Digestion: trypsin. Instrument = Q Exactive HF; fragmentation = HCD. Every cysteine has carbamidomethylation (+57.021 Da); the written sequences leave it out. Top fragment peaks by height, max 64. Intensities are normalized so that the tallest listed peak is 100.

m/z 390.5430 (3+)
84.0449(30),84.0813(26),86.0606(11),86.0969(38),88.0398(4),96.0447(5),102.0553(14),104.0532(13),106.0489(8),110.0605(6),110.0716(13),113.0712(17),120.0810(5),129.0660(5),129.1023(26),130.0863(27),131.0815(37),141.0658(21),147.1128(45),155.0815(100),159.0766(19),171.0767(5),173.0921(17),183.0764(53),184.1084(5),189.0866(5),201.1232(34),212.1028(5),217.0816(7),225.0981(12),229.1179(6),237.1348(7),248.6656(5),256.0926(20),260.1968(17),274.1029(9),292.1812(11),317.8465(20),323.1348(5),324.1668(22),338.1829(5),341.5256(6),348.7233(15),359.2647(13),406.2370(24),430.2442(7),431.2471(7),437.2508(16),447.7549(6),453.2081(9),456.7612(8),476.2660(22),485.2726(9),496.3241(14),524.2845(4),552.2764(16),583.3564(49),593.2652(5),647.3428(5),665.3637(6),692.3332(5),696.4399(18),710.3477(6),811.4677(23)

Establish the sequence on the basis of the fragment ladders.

For precursor m/z 390.5430 and charge 3+: neutral mass 1168.607 Da.

y fragments, read from the C-terminus, starting with one water and one proton (19.018):
y1 147.1128: +128.0950 = K
y2 260.1968: +113.0840 = L/I
y3 359.2647: +99.0679 = V
y4 496.3241: +137.0594 = H
y5 583.3564: +87.0323 = S
y6 696.4399: +113.0835 = L/I
y7 811.4677: +115.0278 = D
Remainder from the last y ion to MH+: 358.15 = a stretch of undetermined residues

That gives <358.15>DLSHVLK; these steps do not settle the rest. Leu and Ile weigh the same, so both are written L.

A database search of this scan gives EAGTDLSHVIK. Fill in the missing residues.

358.15 Da is EAGT, whose residues add up to 358.149.
Its calculated mass is 1168.609 Da, and the precursor gives 1168.607.

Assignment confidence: 99%
Peak annotations: y1 at 147.1128, y2 at 260.1968, y3 at 359.2647, y4 at 496.3241, y4(2+) at 248.6656, y5 at 583.3564, y5(2+) at 292.1812, y6 at 696.4399, y6(2+) at 348.7233, y7 at 811.4677, y7(2+) at 406.2370, y8(2+) at 456.7612, y9(2+) at 485.2726, y1-H2O at 129.1023, y1-NH3 at 130.0863, y8-H2O(2+) at 447.7549, y9-H2O(2+) at 476.2660, b2-H2O at 183.0764, a1 at 102.0553, a2 at 173.0921, int AG at 129.0660, int GT-CO at 131.0815, int GT-H2O at 141.0658, int GT at 159.0766, int TD-CO at 189.0866, int LS at 201.1232, int TD at 217.0816, int SH at 225.0981, int DL at 229.1179, int HV at 237.1348, int GTD-H2O at 256.0926, int GTD at 274.1029, int SHV at 324.1668, int LSH at 338.1829, int LSHV at 437.2508, int DLSH at 453.2081, imm. E-H2O at 84.0449, imm. K-NH3 at 84.0813, imm. L/I at 86.0969, imm. D at 88.0398, imm. H at 110.0716